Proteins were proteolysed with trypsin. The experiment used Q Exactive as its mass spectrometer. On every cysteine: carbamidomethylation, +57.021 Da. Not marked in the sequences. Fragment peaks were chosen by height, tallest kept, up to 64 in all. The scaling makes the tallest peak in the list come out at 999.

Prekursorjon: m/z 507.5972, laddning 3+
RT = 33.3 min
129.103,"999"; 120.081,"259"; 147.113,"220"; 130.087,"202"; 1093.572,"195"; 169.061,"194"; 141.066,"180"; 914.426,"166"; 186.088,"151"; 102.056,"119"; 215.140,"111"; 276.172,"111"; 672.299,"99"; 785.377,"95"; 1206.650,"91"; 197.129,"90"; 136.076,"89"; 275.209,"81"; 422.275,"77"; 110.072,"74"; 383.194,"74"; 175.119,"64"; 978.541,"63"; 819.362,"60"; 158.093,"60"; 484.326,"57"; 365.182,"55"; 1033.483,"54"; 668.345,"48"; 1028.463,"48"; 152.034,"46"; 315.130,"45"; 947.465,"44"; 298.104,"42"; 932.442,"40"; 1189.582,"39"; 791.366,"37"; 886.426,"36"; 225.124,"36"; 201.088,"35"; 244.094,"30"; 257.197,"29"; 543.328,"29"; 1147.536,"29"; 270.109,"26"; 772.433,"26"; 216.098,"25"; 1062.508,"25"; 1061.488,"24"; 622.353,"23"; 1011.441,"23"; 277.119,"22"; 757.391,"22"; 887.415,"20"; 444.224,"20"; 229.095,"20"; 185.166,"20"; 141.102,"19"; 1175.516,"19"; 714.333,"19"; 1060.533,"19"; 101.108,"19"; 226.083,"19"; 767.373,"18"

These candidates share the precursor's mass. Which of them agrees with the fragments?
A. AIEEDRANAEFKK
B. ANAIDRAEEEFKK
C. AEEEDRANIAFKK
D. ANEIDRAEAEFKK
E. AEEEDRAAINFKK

Answer: D
Matched b and y ion counts: 6 for A, 5 for B, 5 for C, 10 for D and 4 for E.

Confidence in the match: very high, 99%
What each peak is: 101.108 is immonium K, 102.056 is immonium E, 120.081 is immonium F, 129.103 is y1-18, 130.087 is y1-17, 147.113 is y1, 158.093 is a2, 169.061 is b2-17, 186.088 is b2, 257.197 is y2-18, 275.209 is y2, 298.104 is b3-17, 315.130 is b3, 422.275 is y3, 622.353 is y5, 668.345 is y11^2, 978.541 is y8, 1093.572 is y9, 1206.650 is y10